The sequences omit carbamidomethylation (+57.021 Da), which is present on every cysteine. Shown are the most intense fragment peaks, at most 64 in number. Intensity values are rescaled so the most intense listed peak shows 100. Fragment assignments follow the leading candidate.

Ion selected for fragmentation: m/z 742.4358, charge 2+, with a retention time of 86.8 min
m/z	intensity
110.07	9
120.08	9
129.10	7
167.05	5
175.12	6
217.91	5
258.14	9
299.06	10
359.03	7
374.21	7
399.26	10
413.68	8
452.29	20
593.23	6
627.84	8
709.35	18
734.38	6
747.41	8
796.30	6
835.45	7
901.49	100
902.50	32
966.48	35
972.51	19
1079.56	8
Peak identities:
| m/z | ion |
|---|---|
| 175.12 | y1 +R |
| 747.41 | y7 |
| 374.21 | y7²⁺ |
| 901.49 | y9 +PG |
| 399.26 | b4 |
ID: LTLALAPGPPPPPSR
Estimated probability: 90%
Modifications: none
Molecular formula: C69H114N18O18
Precursor mass error: +0.8 ppm
Residues the ladder does not order: L1-A4, L5-A6, P7-G8, P9-S14

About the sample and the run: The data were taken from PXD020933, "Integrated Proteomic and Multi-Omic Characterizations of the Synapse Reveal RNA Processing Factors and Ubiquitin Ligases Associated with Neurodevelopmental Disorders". Organisms in this study: Homo sapiens and Mus musculus. Digested with trypsin. The fragmentation method was HCD, and the measurements were made on Q Exactive.